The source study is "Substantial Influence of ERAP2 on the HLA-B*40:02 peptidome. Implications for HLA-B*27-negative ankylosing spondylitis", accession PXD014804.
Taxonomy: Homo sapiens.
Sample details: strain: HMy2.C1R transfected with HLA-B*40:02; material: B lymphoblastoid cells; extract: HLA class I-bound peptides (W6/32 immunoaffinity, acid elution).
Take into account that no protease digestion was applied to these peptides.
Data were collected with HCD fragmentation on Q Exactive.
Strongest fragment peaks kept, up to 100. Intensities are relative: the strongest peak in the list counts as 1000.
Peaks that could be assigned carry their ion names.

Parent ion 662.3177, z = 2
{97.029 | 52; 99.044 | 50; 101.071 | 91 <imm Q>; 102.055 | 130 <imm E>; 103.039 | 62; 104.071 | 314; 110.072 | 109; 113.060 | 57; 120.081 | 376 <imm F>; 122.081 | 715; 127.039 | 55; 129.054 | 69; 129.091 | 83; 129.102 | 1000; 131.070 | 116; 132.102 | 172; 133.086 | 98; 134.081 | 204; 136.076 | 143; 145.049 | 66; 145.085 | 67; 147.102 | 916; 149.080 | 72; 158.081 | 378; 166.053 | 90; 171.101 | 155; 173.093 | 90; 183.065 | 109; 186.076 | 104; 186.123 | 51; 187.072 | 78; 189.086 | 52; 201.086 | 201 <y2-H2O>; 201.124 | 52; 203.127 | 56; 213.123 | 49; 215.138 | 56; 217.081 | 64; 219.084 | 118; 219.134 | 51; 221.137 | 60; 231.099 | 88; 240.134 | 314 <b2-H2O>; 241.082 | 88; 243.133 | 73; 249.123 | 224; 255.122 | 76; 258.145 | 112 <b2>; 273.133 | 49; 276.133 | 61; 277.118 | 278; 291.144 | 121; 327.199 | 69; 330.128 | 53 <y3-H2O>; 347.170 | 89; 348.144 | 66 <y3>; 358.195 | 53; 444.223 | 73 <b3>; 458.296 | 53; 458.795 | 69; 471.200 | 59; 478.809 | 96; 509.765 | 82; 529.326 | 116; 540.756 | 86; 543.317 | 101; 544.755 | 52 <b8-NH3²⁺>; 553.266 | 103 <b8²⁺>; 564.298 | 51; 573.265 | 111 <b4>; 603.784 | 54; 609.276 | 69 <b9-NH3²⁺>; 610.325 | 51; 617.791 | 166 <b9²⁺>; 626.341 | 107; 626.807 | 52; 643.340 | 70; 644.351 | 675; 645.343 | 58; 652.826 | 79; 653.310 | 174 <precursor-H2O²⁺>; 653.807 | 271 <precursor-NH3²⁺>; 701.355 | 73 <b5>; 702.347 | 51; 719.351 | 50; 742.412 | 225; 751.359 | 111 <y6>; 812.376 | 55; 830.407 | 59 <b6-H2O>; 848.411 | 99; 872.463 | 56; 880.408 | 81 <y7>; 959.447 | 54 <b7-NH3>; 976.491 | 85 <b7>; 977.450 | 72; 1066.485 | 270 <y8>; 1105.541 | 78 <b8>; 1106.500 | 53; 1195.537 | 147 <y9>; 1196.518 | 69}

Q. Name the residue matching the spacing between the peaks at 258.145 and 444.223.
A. Observed 186.078, residue mass 186.079, matched to tryptophan (W).

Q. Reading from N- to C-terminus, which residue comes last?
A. Alanine, A.

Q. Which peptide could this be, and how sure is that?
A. KEWEKFQEEA - 0.99

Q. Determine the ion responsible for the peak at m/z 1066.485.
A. m/z: 1066.485 | Ion: y8 | Description: the last 8 residues (WEKFQEEA), charge 1+

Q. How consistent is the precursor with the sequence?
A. Against the calculated m/z of 662.3144, the error is +5.0 ppm.

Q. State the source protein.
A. Threonine--tRNA ligase 1, cytoplasmic (TARS1, P26639), residues 309 to 318.

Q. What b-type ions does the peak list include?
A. b2, b3, b4, b5, b7, b8 and b9.